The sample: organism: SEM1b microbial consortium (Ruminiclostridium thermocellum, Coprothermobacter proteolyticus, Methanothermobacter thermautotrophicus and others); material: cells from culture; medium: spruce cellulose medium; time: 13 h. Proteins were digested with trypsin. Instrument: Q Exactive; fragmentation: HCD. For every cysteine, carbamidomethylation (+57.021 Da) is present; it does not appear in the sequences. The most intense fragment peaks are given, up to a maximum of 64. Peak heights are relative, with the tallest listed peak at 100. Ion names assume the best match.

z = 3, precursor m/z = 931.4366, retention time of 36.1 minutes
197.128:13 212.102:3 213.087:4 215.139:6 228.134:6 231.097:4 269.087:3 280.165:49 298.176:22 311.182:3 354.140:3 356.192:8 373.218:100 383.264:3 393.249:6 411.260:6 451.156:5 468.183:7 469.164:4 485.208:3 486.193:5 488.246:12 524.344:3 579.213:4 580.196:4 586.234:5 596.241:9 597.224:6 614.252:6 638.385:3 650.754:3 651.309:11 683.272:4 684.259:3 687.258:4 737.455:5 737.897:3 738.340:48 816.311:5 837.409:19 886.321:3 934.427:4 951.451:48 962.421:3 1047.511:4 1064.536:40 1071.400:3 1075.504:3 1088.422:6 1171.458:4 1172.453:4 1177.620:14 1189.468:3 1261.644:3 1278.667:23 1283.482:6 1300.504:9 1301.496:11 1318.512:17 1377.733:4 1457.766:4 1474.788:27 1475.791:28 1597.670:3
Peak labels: 373.218 = y3 | 488.246 = y4 | 651.309 = y5 | 738.340 = y6 | 837.409 = y7 | 951.451 = y8 | 1064.536 = y9 | 1177.620 = y10 | 1278.667 = y11 | 1377.733 = y12 | 1474.788 = y13 | 737.897 = y13^2+ | 486.193 = b5 | 614.252 = b6 | 816.311 = b8 | 1088.422 = b11 | 1189.468 = b12 | 1318.512 = b13 | 356.192 = y3-NH3 | 934.427 = y8-NH3 | 1047.511 = y9-NH3 | 1261.644 = y11-NH3 | 1457.766 = y13-NH3 | 354.140 = b4-H2O | 468.183 = b5-H2O | 469.164 = b5-NH3 | 596.241 = b6-H2O | 597.224 = b6-NH3 | 683.272 = b7-H2O | 684.259 = b7-NH3 | 886.321 = b9-NH3 | 1071.400 = b11-NH3 | 1171.458 = b12-H2O | 1172.453 = b12-NH3 | 1300.504 = b13-H2O | 1301.496 = b13-NH3 | 1597.670 = b16-H2O | 197.128 = internal PV | 213.087 = internal DP | 215.139 = internal TI | 228.134 = internal LN | 231.097 = internal TE | 280.165 = internal PVT-H2O | 298.176 = internal PVT | 411.260 = internal PVTI | 524.344 = internal PVTIL | 638.385 = internal PVTILN | 1475.791 = y13 isotope
Best match: EAGNNQSDSGQTEPVTILNVSYDPTR
Conf.: 0.99
PTMs: none
Chemical formula: C115H182N34O47
Calculated mass: 2791.2897 Da
Precursor mass error: -0.6 ppm
Cleavages seen: 16 of 25
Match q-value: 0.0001
Protein match: Sulfate ABC transporter, periplasmic sulfate-binding protein (Cthe_2531, A3DIF4)
Protein's organism: Acetivibrio thermocellus
Precursor neutral mass: 2791.288 Da
Order not fixed by the main ion series: E1-N5, S7-D8, S9-Q11, P24-R26